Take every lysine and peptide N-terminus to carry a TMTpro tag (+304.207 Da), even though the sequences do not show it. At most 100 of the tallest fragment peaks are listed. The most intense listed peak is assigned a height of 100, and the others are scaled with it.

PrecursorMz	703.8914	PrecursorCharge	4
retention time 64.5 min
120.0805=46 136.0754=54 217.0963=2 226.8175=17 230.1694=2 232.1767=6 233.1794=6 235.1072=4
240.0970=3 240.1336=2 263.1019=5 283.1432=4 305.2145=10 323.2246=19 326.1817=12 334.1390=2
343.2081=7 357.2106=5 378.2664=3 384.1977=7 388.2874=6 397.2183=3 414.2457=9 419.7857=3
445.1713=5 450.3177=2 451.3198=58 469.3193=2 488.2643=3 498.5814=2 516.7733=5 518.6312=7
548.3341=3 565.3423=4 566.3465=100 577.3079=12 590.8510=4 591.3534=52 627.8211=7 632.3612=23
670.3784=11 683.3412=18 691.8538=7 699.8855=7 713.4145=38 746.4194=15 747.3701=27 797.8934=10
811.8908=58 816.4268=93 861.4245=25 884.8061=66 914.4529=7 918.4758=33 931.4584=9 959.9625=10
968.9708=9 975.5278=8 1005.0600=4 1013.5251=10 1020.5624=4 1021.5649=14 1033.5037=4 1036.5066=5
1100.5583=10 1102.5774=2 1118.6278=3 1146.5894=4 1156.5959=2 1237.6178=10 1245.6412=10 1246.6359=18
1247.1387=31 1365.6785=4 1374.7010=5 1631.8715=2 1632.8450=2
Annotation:
* 343.2081 = y(3)
* 414.2457 = y(4)
* 577.3079 = y(5)
* 918.4758 = y(8)
* 1033.5037 = y(9)
* 1146.5894 = y(10)
* 1374.7010 = y(12)
* 816.4268 = y(14) 2+
* 419.7857 = b(2) 2+
* 469.3193 = b(3) 2+
* 591.3534 = b(5) 2+
* 518.6312 = b(8) 3+
* 632.3612 = b(11) 3+
* 1005.0600 = b(12) 2+
* 670.3784 = b(12) 3+
* 1118.6278 = b(14) 2+
* 326.1817 = y(3)-NH3
* 397.2183 = y(4)-NH3
* 378.2664 = a(1)
* 240.1336 = int(APA)
* 136.0754 = imm Y
* 305.2145 = intact tag
Likeliest peptide: TKVEDTRDLLDNVQYAPAR
Reliability: secure, 99%
Formula: C110[13C]14H204N30[15N]4O39
Precursor mass error: -0.4 ppm
Cleavages seen: 12 of 18
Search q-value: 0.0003
Neutral mass: 2811.536 Da

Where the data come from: Proteins were subjected to digestion with trypsin. Which instrument? Orbitrap Fusion Lumos.